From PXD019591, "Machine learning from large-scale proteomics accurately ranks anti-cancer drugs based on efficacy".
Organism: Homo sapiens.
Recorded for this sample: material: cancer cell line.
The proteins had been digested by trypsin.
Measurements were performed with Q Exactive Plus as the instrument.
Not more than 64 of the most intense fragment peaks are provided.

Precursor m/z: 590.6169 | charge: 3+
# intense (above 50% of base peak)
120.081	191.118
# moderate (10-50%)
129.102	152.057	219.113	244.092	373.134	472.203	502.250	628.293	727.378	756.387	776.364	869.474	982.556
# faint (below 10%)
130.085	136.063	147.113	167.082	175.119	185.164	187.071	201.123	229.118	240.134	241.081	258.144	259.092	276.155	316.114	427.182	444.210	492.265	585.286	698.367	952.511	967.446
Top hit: AFGGEEVILKGS[Phospho]PEEK [near certain, 99%]
Mods: phosphorylation on S12 | Formula: C75H121N18O29P | Calculated monoisotopic mass: 1768.8284 Da | Precursor error: +0.2 ppm | Share of listed intensity explained: 84% | Bonds covered: 5 of 15 | From protein: Zinc finger protein 318 (ZNF318, Q5VUA4) | Location: 1409-1424 | Organism: Homo sapiens | Neutral mass: 1768.829 Da | Order taken from the database: A1-F2, G3-I8, L9-S12, P13-E14
Explained peaks: imm. F = 120.081; a2 = 191.118; y14-H3PO4(2+) = 727.378; y6-H3PO4 = 628.293; y4 = 502.250; y9-H3PO4 = 982.556; y8-H3PO4 = 869.474; GGEE internal = 373.134; y7-H3PO4 = 756.387; y1-H2O = 129.102; b2 = 219.113; y14(2+) = 776.364; GGE internal = 244.092; y8 = 967.446; y2 = 276.155; y1 = 147.113; y2-H2O = 258.144; GE internal = 187.071; y1-NH3 = 130.085; EE internal = 259.092; EE-H2O internal = 241.081; GEE internal = 316.114; EV-CO internal = 201.123; EV internal = 229.118